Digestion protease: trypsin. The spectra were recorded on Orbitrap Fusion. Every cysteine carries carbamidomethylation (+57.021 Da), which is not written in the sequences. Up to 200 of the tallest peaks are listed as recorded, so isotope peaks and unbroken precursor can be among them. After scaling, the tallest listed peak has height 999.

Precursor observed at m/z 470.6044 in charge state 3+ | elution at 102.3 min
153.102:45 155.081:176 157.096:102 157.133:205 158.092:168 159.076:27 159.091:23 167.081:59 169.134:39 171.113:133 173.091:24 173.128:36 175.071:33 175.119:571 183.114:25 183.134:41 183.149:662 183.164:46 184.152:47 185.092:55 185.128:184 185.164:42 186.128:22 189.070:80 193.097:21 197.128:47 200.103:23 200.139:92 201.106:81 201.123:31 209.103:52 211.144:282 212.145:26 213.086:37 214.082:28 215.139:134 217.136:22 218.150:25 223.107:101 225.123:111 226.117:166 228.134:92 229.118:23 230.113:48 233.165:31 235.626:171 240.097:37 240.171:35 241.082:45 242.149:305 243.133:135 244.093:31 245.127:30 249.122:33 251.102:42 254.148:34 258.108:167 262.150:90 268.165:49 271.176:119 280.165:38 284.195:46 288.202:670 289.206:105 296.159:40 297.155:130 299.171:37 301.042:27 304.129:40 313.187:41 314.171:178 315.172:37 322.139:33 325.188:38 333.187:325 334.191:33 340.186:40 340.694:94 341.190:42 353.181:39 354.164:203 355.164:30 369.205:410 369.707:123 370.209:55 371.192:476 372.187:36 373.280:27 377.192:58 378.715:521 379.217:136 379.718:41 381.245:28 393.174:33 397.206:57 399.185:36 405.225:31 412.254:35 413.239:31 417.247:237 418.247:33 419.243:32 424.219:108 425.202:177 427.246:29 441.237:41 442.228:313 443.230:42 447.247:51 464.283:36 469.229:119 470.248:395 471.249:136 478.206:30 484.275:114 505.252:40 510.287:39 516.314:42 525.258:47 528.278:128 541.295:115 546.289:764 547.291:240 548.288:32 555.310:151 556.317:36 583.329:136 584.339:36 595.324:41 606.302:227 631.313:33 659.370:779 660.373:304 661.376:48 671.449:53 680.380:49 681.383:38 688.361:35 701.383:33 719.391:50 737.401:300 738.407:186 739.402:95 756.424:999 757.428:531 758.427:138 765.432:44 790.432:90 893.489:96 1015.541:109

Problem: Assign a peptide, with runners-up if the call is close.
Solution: IQELAVPLEEIR, 99%

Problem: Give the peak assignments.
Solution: y1 +R at 175.119, y2 +I at 288.202, y3 +E at 417.247, y4 +E at 546.289, y5 +L at 659.370, y6 +P at 756.424, y6²⁺ at 378.715, b2 +IQ at 242.149, b3 +E at 371.192, b4 +L at 484.275, b5 +A at 555.310, y1-NH3 at 158.092, y2-NH3 at 271.176, y4-H2O at 528.278, y7-H2O²⁺ at 419.243, b2-NH3 at 225.123, b3-H2O at 353.181, b3-NH3 at 354.164, internal LA-CO at 157.133, internal VP-CO at 169.134, internal AV at 171.113, internal PL-CO at 183.149, internal LA at 185.128, internal VP at 197.128, internal PL at 211.144, internal EL-CO at 215.139, internal QE-CO at 230.113, internal QE-H2O at 240.097, internal EL at 243.133, internal QE at 258.108, internal AVP at 268.165, internal LAV at 284.195, internal ELA-H2O at 296.159, internal ELA at 314.171, internal PLE at 340.186, internal ELAV at 413.239, internal QELA at 442.228, internal PLEE at 469.229, internal PL-CO iso1 at 184.152, internal PL iso1 at 212.145, y2 iso1 at 289.206, internal ELA iso1 at 315.172, b3-NH3 iso1 at 355.164, y6²⁺ iso1 at 379.217, y6²⁺ iso2 at 379.718, y3 iso1 at 418.247, internal QELA iso1 at 443.230, y4 iso1 at 547.291, b5 iso1 at 556.317, y5 iso1 at 660.373, y5 iso2 at 661.376, y6 iso1 at 757.428, y6 iso2 at 758.427

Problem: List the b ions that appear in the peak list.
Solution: b2, b3, b4 and b5.

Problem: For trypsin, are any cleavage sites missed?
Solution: No missed cleavages.